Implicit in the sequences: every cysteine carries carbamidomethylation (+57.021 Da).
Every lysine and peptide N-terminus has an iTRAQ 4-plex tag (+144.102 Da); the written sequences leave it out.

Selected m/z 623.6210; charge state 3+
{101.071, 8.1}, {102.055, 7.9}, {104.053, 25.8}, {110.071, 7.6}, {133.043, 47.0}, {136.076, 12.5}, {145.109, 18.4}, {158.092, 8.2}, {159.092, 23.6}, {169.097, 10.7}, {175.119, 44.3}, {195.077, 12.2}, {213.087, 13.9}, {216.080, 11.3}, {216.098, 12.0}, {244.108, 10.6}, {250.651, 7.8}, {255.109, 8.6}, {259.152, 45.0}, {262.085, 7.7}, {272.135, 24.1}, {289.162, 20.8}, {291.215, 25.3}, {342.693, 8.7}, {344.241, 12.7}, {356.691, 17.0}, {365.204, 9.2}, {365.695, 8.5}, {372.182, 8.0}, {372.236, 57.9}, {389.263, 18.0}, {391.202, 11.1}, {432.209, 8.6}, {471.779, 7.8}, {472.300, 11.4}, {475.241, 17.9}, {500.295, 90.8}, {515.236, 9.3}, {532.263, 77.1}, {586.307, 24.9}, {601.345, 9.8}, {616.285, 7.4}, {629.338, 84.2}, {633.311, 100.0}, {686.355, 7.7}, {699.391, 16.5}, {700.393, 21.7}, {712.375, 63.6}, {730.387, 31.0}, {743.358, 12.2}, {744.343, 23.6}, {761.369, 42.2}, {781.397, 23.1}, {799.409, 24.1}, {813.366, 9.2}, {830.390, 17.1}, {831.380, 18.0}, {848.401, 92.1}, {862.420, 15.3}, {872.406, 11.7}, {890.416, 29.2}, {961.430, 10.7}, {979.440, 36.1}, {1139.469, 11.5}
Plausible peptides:
1. NIQETCMSQTGWNR (prob. 99%)
Theoretical neutral mass: 1867.8427 Da
Error: -0.8 ppm
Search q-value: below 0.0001
Protein's organism: Mus musculus
Assigned peaks:
ion	m/z
Imm-Q	101.071
Imm-E	102.055
Imm-M	104.053
Imm-C(cam)	133.043
cleaved tag	145.109
y1-NH3	158.092
Imm-W	159.092
y1	175.119
internal SQ	216.098
internal GW	244.108
b1	259.152
internal TC	262.085
y2-NH3	272.135
y2	289.162
a2	344.241
y6-H2O^2+	372.182
b2	372.236
a3	472.300
y3	475.241
b3	500.295
y4-NH3	515.236
y4	532.263
a4	601.345
y5-NH3	616.285
b4	629.338
y5	633.311
b5-H2O	712.375
b5	730.387
y6-H2O	743.358
y6-NH3	744.343
y6	761.369
y7-H2O	830.390
y7-NH3	831.380
y7	848.401
a6	862.420
b6-H2O	872.406
b6	890.416
y8-H2O	961.430
y8	979.440
y9	1139.469

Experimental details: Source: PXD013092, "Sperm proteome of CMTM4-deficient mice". Organism of origin: Mus musculus. Sample details: material: sperm; itraq mix: Cmtm4 knockout and wild type. Enzyme used for proteolysis: trypsin. Tandem mass spectra were obtained on Q Exactive.